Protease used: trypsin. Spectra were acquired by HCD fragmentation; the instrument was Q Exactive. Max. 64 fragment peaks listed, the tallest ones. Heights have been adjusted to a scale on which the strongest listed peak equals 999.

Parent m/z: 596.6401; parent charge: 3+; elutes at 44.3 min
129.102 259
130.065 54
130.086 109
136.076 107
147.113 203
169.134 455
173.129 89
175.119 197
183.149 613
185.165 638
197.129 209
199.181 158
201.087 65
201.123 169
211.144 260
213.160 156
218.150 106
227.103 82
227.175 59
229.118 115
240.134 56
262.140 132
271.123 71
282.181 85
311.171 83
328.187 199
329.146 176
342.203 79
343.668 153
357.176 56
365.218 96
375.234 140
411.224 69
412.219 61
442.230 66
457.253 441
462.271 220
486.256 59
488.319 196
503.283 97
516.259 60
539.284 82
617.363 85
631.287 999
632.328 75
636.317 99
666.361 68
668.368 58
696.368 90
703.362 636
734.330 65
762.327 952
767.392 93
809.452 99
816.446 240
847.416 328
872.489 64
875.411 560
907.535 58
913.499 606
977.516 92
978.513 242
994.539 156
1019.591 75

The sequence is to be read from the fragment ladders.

Given a precursor m/z of 596.6401 and a charge of 3+, the neutral mass equals 1786.898 Da.

y series, C-terminal end first, starting from the mass of water plus a proton (19.018):
y1 147.113: +128.095 = K
y2 262.140: +115.027 = D
y4 503.283: +241.143 = perhaps L/I + Q (order unknown)
y5 632.328: +129.045 = E
y6 703.362: +71.034 = A
y7 816.446: +113.084 = L/I
y8 913.499: +97.053 = P
Final y -> MH+: 874.41 = a stretch of undetermined residues

b-ion series, N-terminus onward, starting at 1.007 (a proton):
b? 516.259: +515.252 = a stretch of undetermined residues
b? 631.287: +115.028 = D
b? 762.327: +131.040 = M
b? 875.411: +113.084 = L/I

Reading, N- to C-terminus: [515.252]DMLPLAE[241.143]DK (unresolved stretches are given as masses). Any L could be I.

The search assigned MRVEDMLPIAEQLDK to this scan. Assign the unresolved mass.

- MRVE: calculated 515.253, observed 515.252
- QL: calculated 241.143, observed 241.143
Whole peptide: calculated 1786.896 Da, measured 1786.898.

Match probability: 99%
Marked peaks: 129.102 is y1-H2O, 130.086 is y1-NH3, 147.113 is y1, 183.149 is internal LP-CO, 201.087 is internal AE, 201.123 is internal VE-CO, 211.144 is internal LP, 229.118 is internal VE, 262.140 is y2, 271.123 is b2-NH3, 282.181 is internal PIA, 329.146 is internal AEQ, 343.668 is y6-NH3++, 357.176 is internal QLD, 411.224 is internal PIAE, 442.230 is internal IAEQ, 457.253 is y8++, 486.256 is y4-NH3, 503.283 is y4, 516.259 is b4, 539.284 is internal PIAEQ, 631.287 is b5, 632.328 is y5, 703.362 is y6, 734.330 is a6, 762.327 is b6, 816.446 is y7, 847.416 is a7, 875.411 is b7, 913.499 is y8
Probably mixed in: PVNTIMGLFAK (2+), giving 197.129 is b2, 218.150 is y2, 311.171 is b3, 365.218 is y3, 412.219 is b4, 666.361 is y6, 994.539 is y9